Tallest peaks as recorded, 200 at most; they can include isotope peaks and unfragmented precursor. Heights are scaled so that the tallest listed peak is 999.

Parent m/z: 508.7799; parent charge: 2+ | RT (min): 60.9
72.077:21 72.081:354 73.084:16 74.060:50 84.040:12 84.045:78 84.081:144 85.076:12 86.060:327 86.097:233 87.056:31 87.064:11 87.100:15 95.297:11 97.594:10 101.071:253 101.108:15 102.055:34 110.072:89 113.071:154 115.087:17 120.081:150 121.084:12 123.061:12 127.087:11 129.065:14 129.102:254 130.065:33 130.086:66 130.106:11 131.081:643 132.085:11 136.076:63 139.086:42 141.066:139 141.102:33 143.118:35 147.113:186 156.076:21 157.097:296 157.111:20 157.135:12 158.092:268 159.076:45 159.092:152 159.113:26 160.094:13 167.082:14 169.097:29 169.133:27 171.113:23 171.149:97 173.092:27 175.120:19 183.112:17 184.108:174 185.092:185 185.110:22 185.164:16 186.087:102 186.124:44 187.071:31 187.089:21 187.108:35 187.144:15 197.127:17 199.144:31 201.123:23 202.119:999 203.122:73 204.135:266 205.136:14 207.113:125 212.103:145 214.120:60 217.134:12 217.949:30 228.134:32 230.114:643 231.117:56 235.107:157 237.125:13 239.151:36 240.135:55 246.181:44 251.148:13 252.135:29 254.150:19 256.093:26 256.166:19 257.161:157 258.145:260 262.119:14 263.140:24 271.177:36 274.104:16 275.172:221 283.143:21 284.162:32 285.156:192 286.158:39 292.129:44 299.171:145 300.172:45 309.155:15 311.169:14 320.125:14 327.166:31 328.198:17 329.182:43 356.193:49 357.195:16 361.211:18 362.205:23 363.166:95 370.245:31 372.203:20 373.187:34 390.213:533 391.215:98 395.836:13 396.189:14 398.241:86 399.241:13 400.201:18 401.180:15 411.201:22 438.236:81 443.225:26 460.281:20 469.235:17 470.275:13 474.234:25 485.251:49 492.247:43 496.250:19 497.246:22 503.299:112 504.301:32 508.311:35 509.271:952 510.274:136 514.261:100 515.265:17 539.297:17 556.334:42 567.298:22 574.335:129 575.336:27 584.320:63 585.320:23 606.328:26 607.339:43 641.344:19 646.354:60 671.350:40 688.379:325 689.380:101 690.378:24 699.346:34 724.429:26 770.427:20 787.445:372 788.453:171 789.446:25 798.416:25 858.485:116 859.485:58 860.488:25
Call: [Carbamidomethyl]-TAVNALWGK
Match confidence: high, 90%
Monoisotopic mass: 1015.5451 Da
Precursor error: +0.2 ppm
Share of listed intensity explained: 57%
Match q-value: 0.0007
From protein: Hemoglobin subunit delta (HBD, P02042)
Species: Homo sapiens
Assignments: 72.081 V immonium, 73.084 V immonium M+1, 74.060 T immonium, 84.081 K-NH3 immonium, 86.097 L/I immonium, 87.056 N immonium, 87.100 L/I immonium M+1, 101.108 K immonium, 129.102 y1-H2O, 130.086 y1-NH3, 130.106 y1-H2O M+1, 131.081 a1, 132.085 a1 M+1, 143.118 int. AV-CO, 147.113 y1, 158.092 int. NA-CO, 159.076 b1, 159.092 W immonium, 160.094 W immonium M+1, 171.113 int. AV, 186.087 int. NA, 186.124 y2-H2O, 187.089 int. NA M+1, 187.108 y2-NH3, 202.119 a2, 203.122 a2 M+1, 204.135 y2, 205.136 y2 M+1, 212.103 b2-H2O, 214.120 int. VN, 230.114 b2, 231.117 b2 M+1, 285.156 int. AVN, 286.158 int. AVN M+1, 299.171 int. NAL, 300.172 int. LW, 311.169 b3-H2O, 329.182 b3, 356.193 int. AVNA, 357.195 int. LWG, 372.203 y3-H2O, 373.187 y3-NH3, 390.213 y3, 391.215 y3 M+1, 398.241 int. VNAL, 399.241 int. VNAL M+1, 443.225 b4, 485.251 int. NALW, 496.250 b5-H2O, 503.299 y4, 504.301 y4 M+1, 514.261 b5, 515.265 b5 M+1, 574.335 y5, 575.336 y5 M+1, 671.350 y6-NH3, 688.379 y6, 689.380 y6 M+1, 690.378 y6 M+2, 770.427 y7-NH3, 787.445 y7, 788.453 y7 M+1, 858.485 y8, 859.485 y8 M+1, 860.488 y8 M+2

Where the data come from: The biological material was derived from Homo sapiens. Recorded for this sample: material: wound fluid; clinical group: fingertip amputation wound; treatment: silicone finger cap. enzyme=trypsin. Acquisition instrument: Q Exactive HF.